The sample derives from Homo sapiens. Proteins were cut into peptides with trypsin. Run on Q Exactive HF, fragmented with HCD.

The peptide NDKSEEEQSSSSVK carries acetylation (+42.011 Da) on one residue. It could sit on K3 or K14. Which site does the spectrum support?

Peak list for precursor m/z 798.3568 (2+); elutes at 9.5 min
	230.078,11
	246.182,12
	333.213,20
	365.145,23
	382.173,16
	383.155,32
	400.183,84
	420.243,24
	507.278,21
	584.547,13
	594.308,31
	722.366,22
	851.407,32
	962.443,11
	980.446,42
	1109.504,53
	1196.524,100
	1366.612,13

b3 at 400.183, y10 at 1109.504 and y11 at 1196.524: consistent with K3, not with K14. The modification lies on K3, hence NDK[+42.0106]SEEEQSSSSVK.

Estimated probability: 99%
Interpreted peaks:
y11: 1196.524
b3: 400.183
y10: 1109.504
y9: 980.446
b3-NH3: 383.155
y8: 851.407
y6: 594.308
y4: 420.243
y7: 722.366
y5: 507.278
y3: 333.213
b3-H2O: 382.173
y12: 1366.612
y2: 246.182
b2: 230.078
y9-H2O: 962.443